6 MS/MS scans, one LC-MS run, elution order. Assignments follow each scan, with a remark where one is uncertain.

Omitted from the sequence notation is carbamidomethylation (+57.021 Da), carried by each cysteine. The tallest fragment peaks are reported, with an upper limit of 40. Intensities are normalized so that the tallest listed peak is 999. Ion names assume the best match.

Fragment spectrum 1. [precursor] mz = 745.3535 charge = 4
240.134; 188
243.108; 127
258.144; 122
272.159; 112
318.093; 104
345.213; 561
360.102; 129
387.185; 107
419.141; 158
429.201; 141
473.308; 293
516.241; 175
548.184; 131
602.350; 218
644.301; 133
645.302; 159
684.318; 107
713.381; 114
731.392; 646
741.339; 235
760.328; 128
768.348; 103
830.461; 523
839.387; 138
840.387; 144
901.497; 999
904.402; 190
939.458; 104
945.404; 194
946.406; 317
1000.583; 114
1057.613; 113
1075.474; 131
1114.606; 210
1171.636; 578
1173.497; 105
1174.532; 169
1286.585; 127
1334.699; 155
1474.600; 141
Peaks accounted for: y3+ (345.21), y4+ (473.31), y5+ (602.35), y6+ (731.39), y7+ (830.46), y8+ (901.50), y11+ (1114.61), y12+ (1171.64), y13+ (1334.70), b3+ (272.16), y6-H2O+ (713.38), internal EK-H2O (240.13), internal EK (258.14), internal SDD (318.09), internal DDE (360.10), internal EKE (387.19), internal TSDD (419.14), internal AVEE (429.20), internal PEKEEA (684.32)
Shortlist:
  AVTSDDEWGPEKEEAYGGGVAVEEKPTK	fairly confident
Monoisotopic mass: 2977.3829 Da | From protein: Plastid lipid-associated protein/fibrillin conserved domain-containing protein (LOC100806895, I1MFL4) | Location: 47-74 | Observed mass: 2977.385 Da | Stretches of unproven order: A1-T3, S4-A15, G18-V20, P26-K28

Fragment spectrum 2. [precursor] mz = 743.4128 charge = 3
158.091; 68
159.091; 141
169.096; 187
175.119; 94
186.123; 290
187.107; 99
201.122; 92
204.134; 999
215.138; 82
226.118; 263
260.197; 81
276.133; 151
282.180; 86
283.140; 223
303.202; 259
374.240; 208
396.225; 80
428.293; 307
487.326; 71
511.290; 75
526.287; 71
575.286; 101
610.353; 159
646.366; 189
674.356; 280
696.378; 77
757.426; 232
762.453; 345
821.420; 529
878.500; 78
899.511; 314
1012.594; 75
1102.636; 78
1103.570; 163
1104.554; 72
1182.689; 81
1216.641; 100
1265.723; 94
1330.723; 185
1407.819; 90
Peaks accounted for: y2+ (204.13), y3+ (303.20), y4+ (374.24), y5+ (487.33), y7+ (762.45), y8+ (899.51), y9+ (1012.59), y11+ (1182.69), y13+ (1407.82), b2+ (186.12), b5+ (575.29), b6+ (674.36), b7+ (821.42), b10+ (1103.57), b11+ (1216.64), y2-NH3+ (187.11), b2-NH3+ (169.10), b5-CH4SO+ (511.29), b6-CH4SO+ (610.35), b7-CH4SO+ (757.43), b12-CH4SO+ (1265.72), internal PQ (226.12), internal FQ (276.13), internal PQG (283.14), internal PQGL (396.23), internal PQGLLH (646.37)
Shortlist:
  KGELM(+15.99)VFPQGLLHFQIAVGK	confident
Monoisotopic mass: 2227.2187 Da | Observed mass: 2227.217 Da | Stretches of unproven order: K1-G2, E3-M5, P8-Q9, F14-Q15, G19-K20

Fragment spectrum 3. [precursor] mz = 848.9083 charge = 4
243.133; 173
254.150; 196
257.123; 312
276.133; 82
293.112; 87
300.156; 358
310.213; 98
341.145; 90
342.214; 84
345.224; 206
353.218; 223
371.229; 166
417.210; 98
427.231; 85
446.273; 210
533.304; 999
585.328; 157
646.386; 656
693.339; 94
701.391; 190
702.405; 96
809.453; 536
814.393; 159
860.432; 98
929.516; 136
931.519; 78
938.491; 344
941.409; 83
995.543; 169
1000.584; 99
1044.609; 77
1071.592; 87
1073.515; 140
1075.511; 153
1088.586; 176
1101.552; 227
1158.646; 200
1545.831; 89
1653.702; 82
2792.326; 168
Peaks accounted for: y3+ (345.22), y4+ (446.27), y5+ (533.30), y6+ (646.39), y7+ (809.45), y8+ (938.49), y9+ (1101.55), b6+ (585.33), internal FQ (276.13), internal YE (293.11), internal PQD (341.15)
Shortlist:
  GLVDSLFQAPQDAGTHYAVM(+15.99)SSYEYLSTGLR	fairly confident
Monoisotopic mass: 3391.6031 Da | Observed mass: 3391.604 Da | Stretches of unproven order: G1-L6, F7-S22, G29-R31

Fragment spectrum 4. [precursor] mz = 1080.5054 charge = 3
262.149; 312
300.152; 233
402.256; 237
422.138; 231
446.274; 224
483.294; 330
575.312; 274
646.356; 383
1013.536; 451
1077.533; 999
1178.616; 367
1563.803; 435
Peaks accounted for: y2+ (262.15), y4+ (446.27), y5+ (575.31), y6+ (646.36), y10+ (1077.53), y10-CH4SO+ (1013.54)
Shortlist:
  EVEDSELADVAAVSAGNNYEVGNM(+15.99)IAEALSR	tentative
Observed mass: 3238.494 Da

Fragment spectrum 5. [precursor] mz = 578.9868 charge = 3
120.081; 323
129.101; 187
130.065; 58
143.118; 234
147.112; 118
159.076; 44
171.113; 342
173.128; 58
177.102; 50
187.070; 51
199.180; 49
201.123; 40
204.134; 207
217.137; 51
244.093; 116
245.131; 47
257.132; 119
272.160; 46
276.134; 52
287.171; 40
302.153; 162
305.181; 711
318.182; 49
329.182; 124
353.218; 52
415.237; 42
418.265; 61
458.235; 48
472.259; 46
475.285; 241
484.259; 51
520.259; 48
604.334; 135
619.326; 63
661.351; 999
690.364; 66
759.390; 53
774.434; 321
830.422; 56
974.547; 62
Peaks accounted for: y1+ (147.11), y2+ (204.13), y3+ (305.18), y4+ (418.27), y5+ (475.29), y6+ (604.33), y7+ (661.35), y8+ (774.43), y10+ (974.55), b2+ (171.11), b3+ (302.15), b4+ (415.24), b5+ (472.26), b6+ (619.33), b7+ (690.36), y1-H2O+ (129.10), y3-H2O+ (287.17), y4-NH3++ (201.12), b9-H2O+ (830.42), a2+ (143.12), internal AS (159.08), internal GE (187.07), internal ML-CO (217.14), internal GEG (244.09), internal ML (245.13), internal ASL (272.16), internal GFA (276.13), internal LGF (318.18), internal GITG (329.18), F immonium (120.08)
Shortlist:
  VAMLGFAASLLGEGITGK	confident
Monoisotopic mass: 1733.9386 Da | Observed mass: 1733.939 Da | Stretches of unproven order: V1-A2, S9-L10

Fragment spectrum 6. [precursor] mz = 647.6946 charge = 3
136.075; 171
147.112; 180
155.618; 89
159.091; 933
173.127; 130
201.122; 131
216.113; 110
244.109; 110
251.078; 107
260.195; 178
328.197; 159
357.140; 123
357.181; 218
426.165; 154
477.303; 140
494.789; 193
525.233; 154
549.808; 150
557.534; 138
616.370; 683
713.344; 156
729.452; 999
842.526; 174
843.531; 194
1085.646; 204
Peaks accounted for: y1+ (147.11), y2+ (260.20), y5+ (616.37), y6+ (729.45), y7+ (842.53), y9+ (1085.65), b2+ (201.12), a2+ (173.13), internal GW-CO (216.11), internal GW (244.11), internal PSDG (357.14), W immonium (159.09)
Shortlist:
  ISPSDGSVLGWILLQDLK	fairly confident
Monoisotopic mass: 1940.0619 Da | From protein: Glutamine cyclotransferase (LOC100812294, K7LDM2) | Location: 228-245 | Observed mass: 1940.062 Da | Stretches of unproven order: I1-S2, P3-L9, G10-W11, L14-D16

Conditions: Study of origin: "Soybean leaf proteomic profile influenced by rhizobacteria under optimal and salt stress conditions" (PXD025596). organism=Glycine max. Conditions of this sample: material: leaf; setting: growth chamber, vermiculite; time: 28 days after planting. Proteolysis: trypsin. Instrument used: Q Exactive HF.